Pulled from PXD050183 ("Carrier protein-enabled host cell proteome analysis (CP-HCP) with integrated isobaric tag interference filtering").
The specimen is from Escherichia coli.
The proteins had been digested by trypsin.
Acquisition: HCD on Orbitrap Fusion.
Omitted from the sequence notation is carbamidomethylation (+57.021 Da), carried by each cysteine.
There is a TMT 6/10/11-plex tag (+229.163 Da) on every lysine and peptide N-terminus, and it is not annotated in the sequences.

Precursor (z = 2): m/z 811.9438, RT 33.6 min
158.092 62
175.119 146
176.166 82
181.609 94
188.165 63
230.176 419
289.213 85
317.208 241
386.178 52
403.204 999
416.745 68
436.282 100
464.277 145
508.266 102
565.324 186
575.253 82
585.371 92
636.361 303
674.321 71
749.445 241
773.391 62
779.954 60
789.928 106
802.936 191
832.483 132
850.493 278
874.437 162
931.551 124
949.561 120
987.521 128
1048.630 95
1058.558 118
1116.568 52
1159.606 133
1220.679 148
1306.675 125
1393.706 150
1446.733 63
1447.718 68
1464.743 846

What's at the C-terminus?
Arginine (R)

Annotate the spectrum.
{"175.119": "y1", "403.204": "y4", "575.253": "y6", "674.321": "y7", "773.391": "y8", "874.437": "y9", "987.521": "y10", "1058.558": "y11", "1159.606": "y12", "1306.675": "y13", "317.208": "b1", "464.277": "b2", "565.324": "b3", "636.361": "b4", "749.445": "b5", "850.493": "b6", "949.561": "b7", "1048.630": "b8", "1220.679": "b10", "158.092": "y1-NH3", "386.178": "y4-NH3", "832.483": "b6-H2O", "931.551": "b7-H2O", "436.282": "a2", "802.936": "prec-H2O++"}

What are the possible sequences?
SFTALTVVGDGNGR, 99%

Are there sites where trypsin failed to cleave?
None were missed.

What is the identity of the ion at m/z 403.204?
Peak m/z 403.204 -> y4: the last 4 residues (GNGR), charge 1+.

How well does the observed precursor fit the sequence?
+6.4 ppm, based on a calculated m/z of 811.9386.